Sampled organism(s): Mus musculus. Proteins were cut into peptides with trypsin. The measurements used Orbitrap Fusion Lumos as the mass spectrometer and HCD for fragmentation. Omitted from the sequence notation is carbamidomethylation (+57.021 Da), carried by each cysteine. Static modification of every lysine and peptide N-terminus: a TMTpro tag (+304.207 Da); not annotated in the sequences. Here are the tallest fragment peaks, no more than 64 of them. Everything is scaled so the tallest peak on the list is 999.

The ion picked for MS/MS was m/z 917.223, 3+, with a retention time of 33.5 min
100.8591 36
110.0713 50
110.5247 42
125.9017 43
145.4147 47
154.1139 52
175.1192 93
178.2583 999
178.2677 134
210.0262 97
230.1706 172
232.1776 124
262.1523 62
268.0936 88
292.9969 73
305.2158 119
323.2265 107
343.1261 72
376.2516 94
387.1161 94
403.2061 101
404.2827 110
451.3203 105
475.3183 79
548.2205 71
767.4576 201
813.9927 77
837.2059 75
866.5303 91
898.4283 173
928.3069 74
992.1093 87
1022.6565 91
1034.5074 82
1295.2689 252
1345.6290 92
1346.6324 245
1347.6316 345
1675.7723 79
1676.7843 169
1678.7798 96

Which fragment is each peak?
y1+ (451.3203); y4+ (767.4576); y5+ (866.5303); y9++ (813.9927); b1+ (376.2516); b2+ (475.3183); b4+ (1022.6565); b10++ (992.1093); whole tag (305.2158)

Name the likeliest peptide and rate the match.
AVKDTEAQKVSTQK [0.99]

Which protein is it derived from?
Titin (Ttn, A2ASS6), residues 34732 to 34745.

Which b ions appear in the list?
b1, b2, b4 and b10.

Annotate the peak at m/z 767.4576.
m/z 767.4576 is assigned as y4+, that is, the last 4 residues (STQK), charge 1+.